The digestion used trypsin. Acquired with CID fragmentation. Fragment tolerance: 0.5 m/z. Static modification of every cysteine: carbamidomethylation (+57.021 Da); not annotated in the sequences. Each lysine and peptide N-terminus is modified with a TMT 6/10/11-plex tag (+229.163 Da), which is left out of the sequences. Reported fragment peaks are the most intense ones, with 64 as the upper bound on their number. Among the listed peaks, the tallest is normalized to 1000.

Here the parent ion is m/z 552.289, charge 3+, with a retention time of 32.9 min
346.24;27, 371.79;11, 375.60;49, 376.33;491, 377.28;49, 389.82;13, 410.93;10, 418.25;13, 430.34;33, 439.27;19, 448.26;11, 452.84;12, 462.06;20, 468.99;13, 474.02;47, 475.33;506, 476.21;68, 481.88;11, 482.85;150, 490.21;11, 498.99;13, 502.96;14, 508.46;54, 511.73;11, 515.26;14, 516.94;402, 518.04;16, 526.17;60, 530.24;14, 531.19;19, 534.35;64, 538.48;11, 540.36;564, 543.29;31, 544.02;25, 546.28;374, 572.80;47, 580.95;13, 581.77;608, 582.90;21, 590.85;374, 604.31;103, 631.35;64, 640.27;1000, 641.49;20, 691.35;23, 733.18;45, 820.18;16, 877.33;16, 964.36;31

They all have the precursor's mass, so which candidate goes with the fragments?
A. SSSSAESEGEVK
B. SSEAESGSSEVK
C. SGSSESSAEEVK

B, that is, SSEAESGSSEVK.

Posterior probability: 99%
Peak labels: 376.33 = y1 | 475.33 = y2 | 691.35 = y4 | 346.24 = y4++ | 733.18 = b5 | 964.36 = b8 | 482.85 = b8++ | 590.85 = b10++ | 640.27 = b11++ | 430.34 = b7-H2O++ | 581.77 = b10-H2O++ | 631.35 = b11-H2O++ | 604.31 = y3 or b4 | 546.28 = precursor-H2O+++ | 377.28 = y1 M+1 | 476.21 = y2 M+1